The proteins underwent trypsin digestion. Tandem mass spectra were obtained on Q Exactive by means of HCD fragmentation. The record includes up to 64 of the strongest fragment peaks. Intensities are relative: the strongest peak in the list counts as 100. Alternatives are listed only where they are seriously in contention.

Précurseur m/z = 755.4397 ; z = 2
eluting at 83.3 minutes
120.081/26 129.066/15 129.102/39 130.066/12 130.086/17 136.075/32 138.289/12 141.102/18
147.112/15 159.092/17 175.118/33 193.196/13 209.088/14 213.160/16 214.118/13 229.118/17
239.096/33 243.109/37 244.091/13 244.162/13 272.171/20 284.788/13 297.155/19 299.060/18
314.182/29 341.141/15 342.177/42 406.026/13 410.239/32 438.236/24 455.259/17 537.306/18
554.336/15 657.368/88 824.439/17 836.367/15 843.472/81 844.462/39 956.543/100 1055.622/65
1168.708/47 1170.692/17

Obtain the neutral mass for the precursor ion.
1508.865 Da, obtained as 2 × (m/z − 1.00728).

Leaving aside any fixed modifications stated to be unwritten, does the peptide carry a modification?
No reportable modification.

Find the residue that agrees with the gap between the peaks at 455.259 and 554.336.
Here the gap is 99.077, a match for valine (V) with its residue mass of 99.068.

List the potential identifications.
1. AGNVLVLSVPSQAVR (almost certain)

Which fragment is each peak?
956.543: y9, 657.368: y6, 843.472: y8, 1055.622: y10, 1168.708: y11, 342.177: b4, 243.109: b3, 175.118: y1, 314.182: a4, 438.236: b5-NH3, 537.306: b6-NH3, 455.259: b5, 213.160: internal VL, 554.336: b6, 129.066: b2, 214.118: internal NV

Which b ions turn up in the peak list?
b2, b3, b4, b5 and b6.

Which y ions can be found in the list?
y1, y6, y8, y9, y10 and y11.